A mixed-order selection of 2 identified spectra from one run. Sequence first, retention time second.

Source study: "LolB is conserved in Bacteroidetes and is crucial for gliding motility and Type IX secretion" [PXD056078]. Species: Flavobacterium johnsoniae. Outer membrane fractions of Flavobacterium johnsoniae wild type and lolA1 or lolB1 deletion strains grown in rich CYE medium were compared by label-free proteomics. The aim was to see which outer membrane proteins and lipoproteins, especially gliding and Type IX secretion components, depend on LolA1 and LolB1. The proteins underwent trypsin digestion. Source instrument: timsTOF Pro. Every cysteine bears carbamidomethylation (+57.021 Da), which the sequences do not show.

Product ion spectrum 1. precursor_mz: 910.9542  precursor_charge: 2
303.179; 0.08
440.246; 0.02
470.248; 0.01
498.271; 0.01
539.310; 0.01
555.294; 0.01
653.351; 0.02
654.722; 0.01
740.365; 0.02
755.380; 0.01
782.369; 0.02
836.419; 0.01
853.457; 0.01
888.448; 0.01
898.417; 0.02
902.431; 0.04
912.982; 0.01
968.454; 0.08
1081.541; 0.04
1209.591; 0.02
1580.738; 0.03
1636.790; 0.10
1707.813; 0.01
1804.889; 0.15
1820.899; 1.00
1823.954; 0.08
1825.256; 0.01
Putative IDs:
1. IAGAANNQLADENVHGAR: very strong
What each peak is:
303.179; 0.08 <y3+>
440.246; 0.02 <n/a>
470.248; 0.01 <n/a>
498.271; 0.01 <b6+>
539.310; 0.01 <y5+>
555.294; 0.01 <n/a>
653.351; 0.02 <y6+>
654.722; 0.01 <n/a>
740.365; 0.02 <b8+>
755.380; 0.01 <n/a>
782.369; 0.02 <n/a>
836.419; 0.01 <b9-NH3+>
853.457; 0.01 <b9+>
888.448; 0.01 <n/a>
898.417; 0.02 <n/a>
902.431; 0.04 <precursor-NH3++>
912.982; 0.01 <n/a>
968.454; 0.08 <y9+>
1081.541; 0.04 <y10+>
1209.591; 0.02 <y11+>
1580.738; 0.03 <n/a>
1636.790; 0.10 <y16+>
1707.813; 0.01 <y17+>
1804.889; 0.15 <n/a>
1820.899; 1.00 <precursor+>
1823.954; 0.08 <n/a>
1825.256; 0.01 <n/a>
tR = 17.7 min

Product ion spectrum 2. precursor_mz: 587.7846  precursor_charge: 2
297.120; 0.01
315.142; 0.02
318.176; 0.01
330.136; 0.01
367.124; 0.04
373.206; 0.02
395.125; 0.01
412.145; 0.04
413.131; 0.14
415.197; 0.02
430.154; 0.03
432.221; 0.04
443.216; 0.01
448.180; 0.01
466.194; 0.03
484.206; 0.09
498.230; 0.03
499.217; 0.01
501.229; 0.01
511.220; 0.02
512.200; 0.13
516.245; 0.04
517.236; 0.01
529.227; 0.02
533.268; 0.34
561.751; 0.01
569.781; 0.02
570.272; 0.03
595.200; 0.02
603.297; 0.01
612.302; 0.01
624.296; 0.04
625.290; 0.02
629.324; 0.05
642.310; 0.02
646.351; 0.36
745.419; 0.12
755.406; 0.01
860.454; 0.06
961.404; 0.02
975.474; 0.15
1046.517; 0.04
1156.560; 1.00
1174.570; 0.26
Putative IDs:
1. QADDVITNNGK: very strong
What each peak is:
297.120; 0.01 <b3-H2O+>
315.142; 0.02 <n/a>
318.176; 0.01 <y3+>
330.136; 0.01 <n/a>
367.124; 0.04 <n/a>
373.206; 0.02 <n/a>
395.125; 0.01 <n/a>
412.145; 0.04 <b4-H2O+>
413.131; 0.14 <b4-NH3+>
415.197; 0.02 <y4-NH3+>
430.154; 0.03 <b4+>
432.221; 0.04 <y4+>
443.216; 0.01 <internal-DDVI>
448.180; 0.01 <n/a>
466.194; 0.03 <n/a>
484.206; 0.09 <n/a>
498.230; 0.03 <n/a>
499.217; 0.01 <n/a>
501.229; 0.01 <a5+>
511.220; 0.02 <b5-H2O+>
512.200; 0.13 <b5-NH3+>
516.245; 0.04 <y5-NH3+>
517.236; 0.01 <n/a>
529.227; 0.02 <b5+>
533.268; 0.34 <y5+>
561.751; 0.01 <n/a>
569.781; 0.02 <n/a>
570.272; 0.03 <n/a>
595.200; 0.02 <n/a>
603.297; 0.01 <n/a>
612.302; 0.01 <n/a>
624.296; 0.04 <b6-H2O+>
625.290; 0.02 <b6-NH3+>
629.324; 0.05 <y6-NH3+>
642.310; 0.02 <b6+>
646.351; 0.36 <y6+>
745.419; 0.12 <y7+>
755.406; 0.01 <n/a>
860.454; 0.06 <y8+>
961.404; 0.02 <n/a>
975.474; 0.15 <y9+>
1046.517; 0.04 <y10+>
1156.560; 1.00 <n/a>
1174.570; 0.26 <precursor+>
tR = 29.1 min